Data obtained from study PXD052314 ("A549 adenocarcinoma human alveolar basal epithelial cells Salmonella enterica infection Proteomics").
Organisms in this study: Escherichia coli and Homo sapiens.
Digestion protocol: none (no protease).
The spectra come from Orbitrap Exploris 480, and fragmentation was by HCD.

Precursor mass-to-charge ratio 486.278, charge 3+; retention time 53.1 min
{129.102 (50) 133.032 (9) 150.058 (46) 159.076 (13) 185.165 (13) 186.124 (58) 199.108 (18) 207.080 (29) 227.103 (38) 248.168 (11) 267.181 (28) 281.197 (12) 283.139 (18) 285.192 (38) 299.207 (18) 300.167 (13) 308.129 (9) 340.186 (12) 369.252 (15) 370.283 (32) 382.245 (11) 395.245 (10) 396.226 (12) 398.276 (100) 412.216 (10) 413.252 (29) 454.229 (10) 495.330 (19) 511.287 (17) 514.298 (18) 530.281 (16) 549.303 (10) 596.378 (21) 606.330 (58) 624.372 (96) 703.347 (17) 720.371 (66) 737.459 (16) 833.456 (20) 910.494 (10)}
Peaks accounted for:
  150.058 y1
  207.080 y2
  308.129 y3
  549.303 y5
  606.330 y6
  720.371 y7
  833.456 y8
  530.281 y10²⁺
  186.124 b2
  285.192 b3
  398.276 b4
  495.330 b5
  248.168 b5²⁺
  624.372 b6
  737.459 b7
  703.347 y7-NH3
  267.181 b3-H2O
  370.283 a4
  596.378 a6
  159.076 TG internal
  199.108 PE-CO internal
  227.103 PE internal
  299.207 GKL internal
  300.167 NGK internal
  340.186 IPE internal
  413.252 LNGK internal
  454.229 PELN internal
Proposed peptide: GKVIPELNGKLTGM
Confidence: about even, 50%
Competing matches: GKVLPELNGKLTGM, about even, 50%